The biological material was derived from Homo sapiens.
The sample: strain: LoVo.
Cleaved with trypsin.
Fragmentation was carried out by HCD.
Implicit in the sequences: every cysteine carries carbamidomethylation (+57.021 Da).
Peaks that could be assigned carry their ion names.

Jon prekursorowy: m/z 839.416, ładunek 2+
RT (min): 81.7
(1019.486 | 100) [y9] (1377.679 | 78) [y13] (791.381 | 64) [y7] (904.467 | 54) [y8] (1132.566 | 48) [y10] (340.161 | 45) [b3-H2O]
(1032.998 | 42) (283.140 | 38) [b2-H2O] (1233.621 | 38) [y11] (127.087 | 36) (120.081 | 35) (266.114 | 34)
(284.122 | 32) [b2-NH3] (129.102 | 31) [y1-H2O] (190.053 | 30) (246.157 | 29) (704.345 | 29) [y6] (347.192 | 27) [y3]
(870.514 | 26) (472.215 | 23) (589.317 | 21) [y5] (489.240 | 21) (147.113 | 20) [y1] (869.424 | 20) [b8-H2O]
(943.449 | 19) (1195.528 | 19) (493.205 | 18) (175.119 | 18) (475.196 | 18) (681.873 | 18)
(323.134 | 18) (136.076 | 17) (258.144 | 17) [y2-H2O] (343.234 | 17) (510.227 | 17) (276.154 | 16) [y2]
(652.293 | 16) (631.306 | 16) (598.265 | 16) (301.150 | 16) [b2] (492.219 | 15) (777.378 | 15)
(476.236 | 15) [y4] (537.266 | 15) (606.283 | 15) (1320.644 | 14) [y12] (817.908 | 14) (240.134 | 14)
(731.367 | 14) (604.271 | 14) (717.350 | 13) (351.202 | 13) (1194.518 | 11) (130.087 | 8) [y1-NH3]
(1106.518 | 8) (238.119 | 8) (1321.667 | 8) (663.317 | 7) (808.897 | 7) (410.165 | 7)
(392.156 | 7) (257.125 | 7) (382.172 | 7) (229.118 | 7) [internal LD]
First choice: [Carbamyl]-EKGSTLDLSDLEAEK, 0.95
Formula: C69H116N18O30
Theoretical neutral mass: 1676.8105 Da
From protein: Stearoyl-CoA desaturase (SCD, O00767)
Location: 195-209
Taxon: Homo sapiens